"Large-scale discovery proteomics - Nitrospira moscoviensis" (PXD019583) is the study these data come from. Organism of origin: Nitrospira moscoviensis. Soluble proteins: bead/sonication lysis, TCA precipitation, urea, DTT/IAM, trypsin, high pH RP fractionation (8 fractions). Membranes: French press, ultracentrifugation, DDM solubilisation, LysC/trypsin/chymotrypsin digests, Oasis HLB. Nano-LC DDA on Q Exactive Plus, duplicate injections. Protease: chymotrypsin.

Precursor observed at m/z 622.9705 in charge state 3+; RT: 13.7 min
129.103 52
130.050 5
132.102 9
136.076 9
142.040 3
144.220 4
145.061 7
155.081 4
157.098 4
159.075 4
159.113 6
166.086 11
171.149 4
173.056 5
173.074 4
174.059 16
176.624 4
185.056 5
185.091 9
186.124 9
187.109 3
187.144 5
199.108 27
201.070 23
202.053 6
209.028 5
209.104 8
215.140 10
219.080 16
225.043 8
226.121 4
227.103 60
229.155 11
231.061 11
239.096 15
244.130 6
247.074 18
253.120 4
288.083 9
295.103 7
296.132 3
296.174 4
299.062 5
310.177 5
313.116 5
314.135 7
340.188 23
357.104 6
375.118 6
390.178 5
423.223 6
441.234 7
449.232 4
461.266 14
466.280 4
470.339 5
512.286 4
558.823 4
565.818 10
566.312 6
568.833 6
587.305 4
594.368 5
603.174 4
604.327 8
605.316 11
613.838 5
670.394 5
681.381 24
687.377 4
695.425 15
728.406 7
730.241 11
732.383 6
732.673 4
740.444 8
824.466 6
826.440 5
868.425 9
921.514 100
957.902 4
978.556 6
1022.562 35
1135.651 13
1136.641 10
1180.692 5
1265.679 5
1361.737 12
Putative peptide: MDDGSPELTPETKRKY
P(correct): 0.99
Modifications: none; Formula: C79H127N21O29S; Calculated mass: 1865.8829 Da; Mass error: +3.6 ppm; Share of listed intensity explained: 38%; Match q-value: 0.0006; Residues whose order the peaks leave open: D3-S5, P6-E7, K15-Y16
Marked peaks: [(310.177, "y2"), (466.280, "y3"), (594.368, "y4"), (695.425, "y5"), (824.466, "y6"), (921.514, "y7"), (461.266, "y7^2+"), (1022.562, "y8"), (1135.651, "y9"), (1361.737, "y11"), (681.381, "y11^2+"), (868.425, "y15^2+"), (247.074, "b2"), (219.080, "a2"), (288.083, "int DDG"), (314.135, "int SPE"), (340.188, "int PEL"), (375.118, "int DDGS"), (441.234, "int PELT"), (740.444, "int PETKRK"), (136.076, "imm Y")]